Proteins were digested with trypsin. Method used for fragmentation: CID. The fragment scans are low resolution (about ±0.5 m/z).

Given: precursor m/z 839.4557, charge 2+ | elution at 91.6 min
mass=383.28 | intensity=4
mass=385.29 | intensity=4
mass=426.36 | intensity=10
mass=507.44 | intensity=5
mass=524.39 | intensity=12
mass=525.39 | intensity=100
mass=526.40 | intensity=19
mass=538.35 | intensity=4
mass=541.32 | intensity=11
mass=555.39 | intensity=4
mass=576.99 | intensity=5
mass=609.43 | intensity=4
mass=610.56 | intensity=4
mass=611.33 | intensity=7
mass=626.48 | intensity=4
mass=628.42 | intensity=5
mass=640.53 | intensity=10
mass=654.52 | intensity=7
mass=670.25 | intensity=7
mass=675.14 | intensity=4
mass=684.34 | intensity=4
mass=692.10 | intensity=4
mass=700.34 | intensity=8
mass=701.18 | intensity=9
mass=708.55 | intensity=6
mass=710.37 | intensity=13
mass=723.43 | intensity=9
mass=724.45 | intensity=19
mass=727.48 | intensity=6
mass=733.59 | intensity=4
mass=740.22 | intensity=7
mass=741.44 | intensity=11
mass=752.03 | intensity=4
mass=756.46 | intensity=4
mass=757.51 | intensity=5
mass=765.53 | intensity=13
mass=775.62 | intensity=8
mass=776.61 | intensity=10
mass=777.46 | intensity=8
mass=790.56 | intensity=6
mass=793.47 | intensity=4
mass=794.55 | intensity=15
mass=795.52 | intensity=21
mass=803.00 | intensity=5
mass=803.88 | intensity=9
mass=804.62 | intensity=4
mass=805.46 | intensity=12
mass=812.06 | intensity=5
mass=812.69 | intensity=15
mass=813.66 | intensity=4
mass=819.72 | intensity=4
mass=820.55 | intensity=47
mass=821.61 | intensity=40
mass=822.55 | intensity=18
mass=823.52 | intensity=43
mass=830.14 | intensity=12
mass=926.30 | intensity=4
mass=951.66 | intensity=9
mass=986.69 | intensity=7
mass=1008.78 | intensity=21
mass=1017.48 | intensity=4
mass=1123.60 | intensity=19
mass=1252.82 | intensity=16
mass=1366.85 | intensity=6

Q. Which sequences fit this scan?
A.
  VLVNEDGIPTDVQLR[+10.0083]: 99%

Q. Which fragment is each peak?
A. 525.39 = y4; 640.53 = y5 +D; 741.44 = y6 +T; 951.66 = y8 +IP; 1008.78 = y9 +G; 1123.60 = y10 +D; 1366.85 = y12 +NE; 733.59 = y13^2 +V; 555.39 = b5; 670.25 = b6 +D; 727.48 = b7 +G; 507.44 = y4-18; 723.43 = y6-18; 820.55 = y7-18; 538.35 = b5-17; 710.37 = b7-17; 823.52 = b8-17; 426.36 = y3 or b4; 724.45 = y6-17 or y13-18^2; 1252.82 = y11 or b12; 526.40 = y4 13C

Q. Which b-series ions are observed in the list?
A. b5, b6 and b7.

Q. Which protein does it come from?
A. Ribonuclease R (rnr, A0A0H3KBL1), residues 428 to 442.